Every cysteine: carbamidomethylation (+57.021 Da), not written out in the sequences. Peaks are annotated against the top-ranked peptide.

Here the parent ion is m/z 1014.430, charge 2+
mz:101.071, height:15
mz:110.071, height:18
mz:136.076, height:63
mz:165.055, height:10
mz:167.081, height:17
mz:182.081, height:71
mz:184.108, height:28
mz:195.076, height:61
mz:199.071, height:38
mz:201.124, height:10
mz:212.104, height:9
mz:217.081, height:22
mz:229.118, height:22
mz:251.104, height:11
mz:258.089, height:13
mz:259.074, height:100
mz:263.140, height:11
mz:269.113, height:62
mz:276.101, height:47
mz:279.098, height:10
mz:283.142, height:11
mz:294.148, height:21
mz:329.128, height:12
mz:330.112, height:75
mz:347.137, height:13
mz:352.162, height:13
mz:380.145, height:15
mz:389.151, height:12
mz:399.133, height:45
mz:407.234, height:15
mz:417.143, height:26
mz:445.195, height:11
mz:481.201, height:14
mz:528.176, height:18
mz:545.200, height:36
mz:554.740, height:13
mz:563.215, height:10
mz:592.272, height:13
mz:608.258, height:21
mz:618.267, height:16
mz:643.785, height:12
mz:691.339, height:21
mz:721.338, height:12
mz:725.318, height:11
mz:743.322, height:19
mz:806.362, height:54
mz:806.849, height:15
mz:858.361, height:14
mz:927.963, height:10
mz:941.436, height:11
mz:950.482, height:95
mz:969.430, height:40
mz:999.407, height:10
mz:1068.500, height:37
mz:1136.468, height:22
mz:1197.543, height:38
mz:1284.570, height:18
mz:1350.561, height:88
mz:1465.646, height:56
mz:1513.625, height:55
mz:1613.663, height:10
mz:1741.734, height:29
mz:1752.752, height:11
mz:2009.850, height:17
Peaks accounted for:
259.074	b(2)-17
1350.561	b(12)-18
330.112	b(3)-17
182.081	y(1)
136.076	immonium Y
269.113	y(2)
1465.646	y(12)
1513.625	b(13)-18
276.101	b(2)
199.071	int(SE-18)
545.200	b(5)-18
1741.734	b(15)-18
417.143	b(4)-17
1136.468	b(10)-18
229.118	int(VE)
217.081	int(SE)
691.339	int(PLEDHV)
110.071	immonium H
618.267	b(11)-18^2
380.145	y(3)-18
101.071	a(1)
806.849	b(14)-18^2
481.201	int(EDHV)
592.272	int(PLEDH)
258.089	b(2)-18
352.162	int(DHV)
347.137	b(3)
329.128	b(3)-18
1752.752	y(15)
283.142	b(3)-64
251.104	y(2)-18
263.140	int(YV)
279.098	int(DY)
1613.663	b(14)-17
999.407	b(9)-18
201.124	int(VE-28)
563.215	b(5)
212.104	b(2)-64
Match: QM[Oxidation]ASEPLEDHVDYVESY - fairly confident
PTMs: oxidation on M2; Chemical formula: C87H126N20O34S; Calculated monoisotopic mass: 2026.8466 Da; Backbone bonds with an ion: 5 of 16; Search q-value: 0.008; Protein match: Matrilin-1 (matn1, A5WWJ4); Position in protein: 186-202; Taxon: Danio rerio; Precursor neutral mass: 2026.845 Da; Peptide ends: one end was not made by the enzyme; Order not shown by the fragments: Q1-M2, S4-E5, P6-E15

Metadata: Taxon: Danio rerio. Sample conditions: material: larval heads. Proteolytic enzyme: trypsin. The instrument in this experiment was Q Exactive. Fragment peaks have been charge-reduced to 1+ wherever their charge could be determined.